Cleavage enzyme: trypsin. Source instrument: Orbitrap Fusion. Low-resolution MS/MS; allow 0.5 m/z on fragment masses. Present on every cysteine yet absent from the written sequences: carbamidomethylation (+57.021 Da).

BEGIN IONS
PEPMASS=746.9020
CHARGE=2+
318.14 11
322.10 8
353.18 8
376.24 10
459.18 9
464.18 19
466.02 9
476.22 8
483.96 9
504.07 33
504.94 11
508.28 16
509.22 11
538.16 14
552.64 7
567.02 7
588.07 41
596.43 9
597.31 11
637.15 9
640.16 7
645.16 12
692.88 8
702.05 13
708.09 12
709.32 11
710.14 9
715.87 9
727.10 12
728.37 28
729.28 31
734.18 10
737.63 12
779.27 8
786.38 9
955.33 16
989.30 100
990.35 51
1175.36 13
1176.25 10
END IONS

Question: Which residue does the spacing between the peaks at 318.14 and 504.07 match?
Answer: The interval measures 185.93 and matches tryptophan (W), residue mass 186.08.

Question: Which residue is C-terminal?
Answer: Arginine [R].

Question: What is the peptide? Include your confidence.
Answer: GFIWPLAAVSEFR (near certain)

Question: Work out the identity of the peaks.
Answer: y9 = 989.30, y9 M+1 = 990.35, y10(2+) = 588.07, b4 = 504.07, b9 = 955.33, y4 = 538.16, y10 = 1175.36, prec-18(2+) = 737.63, y6 = 708.09, b4 M+1 = 504.94, b3 = 318.14, y10 M+1 = 1176.25, y5 = 637.15, y7 = 779.27, y2 = 322.10, a4 = 476.22

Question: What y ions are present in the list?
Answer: y2, y4, y5, y6, y7, y9 and y10.